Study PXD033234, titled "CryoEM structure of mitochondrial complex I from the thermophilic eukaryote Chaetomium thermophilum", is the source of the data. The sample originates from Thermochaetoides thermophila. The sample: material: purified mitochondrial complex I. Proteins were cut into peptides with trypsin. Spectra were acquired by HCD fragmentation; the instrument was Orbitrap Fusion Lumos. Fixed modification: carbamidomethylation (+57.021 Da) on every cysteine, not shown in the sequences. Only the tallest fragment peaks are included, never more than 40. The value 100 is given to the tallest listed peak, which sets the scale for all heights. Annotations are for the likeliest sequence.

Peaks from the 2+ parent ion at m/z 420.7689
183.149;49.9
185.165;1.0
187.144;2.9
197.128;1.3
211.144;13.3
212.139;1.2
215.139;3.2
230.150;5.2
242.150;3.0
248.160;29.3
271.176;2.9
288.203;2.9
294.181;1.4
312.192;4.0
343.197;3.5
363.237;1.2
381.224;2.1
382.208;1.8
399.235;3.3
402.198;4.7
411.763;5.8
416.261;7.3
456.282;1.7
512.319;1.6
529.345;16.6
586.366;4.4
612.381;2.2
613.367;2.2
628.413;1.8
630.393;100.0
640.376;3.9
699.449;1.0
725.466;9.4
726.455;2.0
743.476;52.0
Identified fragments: 183.149 [a2], 187.144 [int(LT-28)], 197.128 [int(LT-18)], 211.144 [b2], 215.139 [int(LT)], 242.150 [int(LQ)], 271.176 [y2-17], 288.203 [y2], 294.181 [b3-18], 312.192 [b3], 343.197 [int(TLQ)], 363.237 [y6-18^2], 399.235 [y3-17], 411.763 [prec-18^2], 416.261 [y3], 456.282 [int(LTLQ)], 512.319 [y4-17], 529.345 [y4], 612.381 [y5-18], 613.367 [y5-17], 630.393 [y5], 725.466 [y6-18], 726.455 [y6-17], 743.476 [y6]
Plausible peptides:
1. PLTLQLR (confidence 99%)
Modified residues: none
Precursor error: +0.4 ppm
Intensity explained: 84%
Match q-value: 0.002
Protein match: Calcineurin-like phosphoesterase domain-containing protein (CTHT_0030330, G0S3R3)
Order taken from the database: L6-R7